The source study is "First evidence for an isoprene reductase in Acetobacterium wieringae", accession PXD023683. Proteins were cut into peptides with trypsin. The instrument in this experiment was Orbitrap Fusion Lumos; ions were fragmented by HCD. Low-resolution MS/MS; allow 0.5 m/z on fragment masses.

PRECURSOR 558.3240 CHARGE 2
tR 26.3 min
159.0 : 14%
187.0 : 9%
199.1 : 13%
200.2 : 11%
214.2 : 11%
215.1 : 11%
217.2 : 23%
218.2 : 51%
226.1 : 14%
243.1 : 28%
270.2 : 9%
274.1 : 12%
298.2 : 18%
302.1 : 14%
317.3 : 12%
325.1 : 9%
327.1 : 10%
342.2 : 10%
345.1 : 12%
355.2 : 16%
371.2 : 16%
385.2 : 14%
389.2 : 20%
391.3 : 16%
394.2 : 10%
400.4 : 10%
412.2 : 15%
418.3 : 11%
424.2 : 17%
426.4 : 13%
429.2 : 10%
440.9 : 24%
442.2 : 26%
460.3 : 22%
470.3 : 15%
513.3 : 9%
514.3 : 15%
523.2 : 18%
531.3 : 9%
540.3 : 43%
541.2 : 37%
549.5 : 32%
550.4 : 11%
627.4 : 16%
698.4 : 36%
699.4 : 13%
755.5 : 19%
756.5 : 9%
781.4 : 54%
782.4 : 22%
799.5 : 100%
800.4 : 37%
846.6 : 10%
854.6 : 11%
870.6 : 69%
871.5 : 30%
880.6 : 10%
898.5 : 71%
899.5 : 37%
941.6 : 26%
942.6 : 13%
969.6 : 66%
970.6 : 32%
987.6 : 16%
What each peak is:
ion	m/z
y2	218.2
y3	317.3
y4	418.3
y8	846.6
b2	270.2
b3	385.2
b4	514.3
b5	627.4
b6	698.4
b7	799.5
b8	898.5
b9	969.6
b7-H2O	781.4
b8-H2O	880.6
a9	941.6
p-H2O 2+	549.5
b6 isotope	699.4
b7 isotope	800.4
b8 isotope	899.5
b9 isotope	970.6
Peptide: IRDELATVAK
Match confidence: 0.99
PTMs: none
Elemental formula: C48H86N14O16
Precursor error: -1.1 ppm
Intensity explained: 46%
Observed mass: 1114.633 Da
Residues whose order the peaks leave open: I1-R2